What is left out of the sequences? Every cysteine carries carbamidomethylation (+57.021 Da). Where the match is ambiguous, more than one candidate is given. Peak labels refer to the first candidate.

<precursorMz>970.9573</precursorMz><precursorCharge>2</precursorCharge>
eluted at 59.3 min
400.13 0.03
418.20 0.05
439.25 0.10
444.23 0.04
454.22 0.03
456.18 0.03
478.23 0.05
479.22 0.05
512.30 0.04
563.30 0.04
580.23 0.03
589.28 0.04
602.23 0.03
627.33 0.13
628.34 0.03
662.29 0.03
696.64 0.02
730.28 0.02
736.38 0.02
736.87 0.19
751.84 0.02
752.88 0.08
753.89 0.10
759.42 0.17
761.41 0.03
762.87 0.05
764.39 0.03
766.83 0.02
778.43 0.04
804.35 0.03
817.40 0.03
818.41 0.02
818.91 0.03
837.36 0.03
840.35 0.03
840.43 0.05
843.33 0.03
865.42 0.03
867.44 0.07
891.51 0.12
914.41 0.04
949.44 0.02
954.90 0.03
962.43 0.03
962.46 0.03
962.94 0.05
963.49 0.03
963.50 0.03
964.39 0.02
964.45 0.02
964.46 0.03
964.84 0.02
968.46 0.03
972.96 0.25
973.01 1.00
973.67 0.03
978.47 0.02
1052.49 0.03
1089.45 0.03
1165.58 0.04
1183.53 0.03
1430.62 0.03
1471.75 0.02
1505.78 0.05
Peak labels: 843.33 -> y7+ | 914.41 -> y16++ | 512.30 -> b5+ | 627.33 -> b6+ | 968.46 -> b9-NH3+ | 962.46 -> parent-NH3++
Sequence: IPSITDPNFINNCLDAH (prob. 0.50)
Observed mass: 1939.900 Da

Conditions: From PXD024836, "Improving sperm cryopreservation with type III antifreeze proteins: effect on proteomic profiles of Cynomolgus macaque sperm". The digesting enzyme was trypsin. Spectra from timsTOF Pro.